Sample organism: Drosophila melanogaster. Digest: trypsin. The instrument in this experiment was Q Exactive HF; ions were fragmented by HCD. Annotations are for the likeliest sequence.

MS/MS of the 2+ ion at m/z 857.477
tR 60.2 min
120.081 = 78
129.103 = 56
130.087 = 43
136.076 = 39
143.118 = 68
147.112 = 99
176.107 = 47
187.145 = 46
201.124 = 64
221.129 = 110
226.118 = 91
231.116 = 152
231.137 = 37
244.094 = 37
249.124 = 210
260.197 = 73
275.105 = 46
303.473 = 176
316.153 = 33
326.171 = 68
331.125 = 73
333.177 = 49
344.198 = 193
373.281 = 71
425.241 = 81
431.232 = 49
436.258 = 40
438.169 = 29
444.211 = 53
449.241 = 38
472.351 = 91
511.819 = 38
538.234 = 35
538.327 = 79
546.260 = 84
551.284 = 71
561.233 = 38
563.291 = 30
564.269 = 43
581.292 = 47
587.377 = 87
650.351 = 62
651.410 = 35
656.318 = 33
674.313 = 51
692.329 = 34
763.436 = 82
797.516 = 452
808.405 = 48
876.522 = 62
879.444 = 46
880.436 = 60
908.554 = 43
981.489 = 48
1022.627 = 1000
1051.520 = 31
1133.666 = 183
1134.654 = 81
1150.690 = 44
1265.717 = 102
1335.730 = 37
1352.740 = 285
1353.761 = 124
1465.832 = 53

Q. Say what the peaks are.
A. 1022.63 y9 | 797.52 y7 | 1352.74 y12 | 249.12 b2 | 344.20 b3-18 | 1133.67 y10-17 | 231.12 b2-18 | 221.13 a2 | 1265.72 y11 | 147.11 y1 | 472.35 y4 | 226.12 internal QP | 587.38 y5 | 546.26 b5-18 | 425.24 internal PIDV | 538.33 internal PIDVL | 120.08 imm(F) | 260.20 y2 | 331.13 internal SDQ | 373.28 y3 | 551.28 internal PQPID | 326.17 internal PID | 201.12 internal IS | 650.35 internal PQPIDV | 129.10 y1-18 | 444.21 internal ISDQ | 1465.83 y13 | 674.31 b6-18 | 431.23 b4-18 | 1150.69 y10 | 130.09 y1-17 | 564.27 b5 | 908.55 y8-17 | 436.26 internal PQPI | 449.24 b4 | 511.82 y9^2 | 244.09 internal DQ | 1335.73 y12-17 | 651.41 internal PIDVLL | 692.33 b6 | 316.15 internal ISD

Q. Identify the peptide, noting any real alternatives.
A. FTISDQPQPIDVLLK
ID confidence: 99%

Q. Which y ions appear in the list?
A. y1, y2, y3, y4, y5, y7, y9, y10, y11, y12 and y13.

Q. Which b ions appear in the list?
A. b2, b4, b5 and b6.

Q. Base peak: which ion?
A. You are looking at y9 at m/z 1022.627, which corresponds to the last 9 residues (PQPIDVLLK), charge 1+.

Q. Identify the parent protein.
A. Cullin-associated NEDD8-dissociated protein 1 (Cand1, Q9VKY2), residues 1007 to 1021.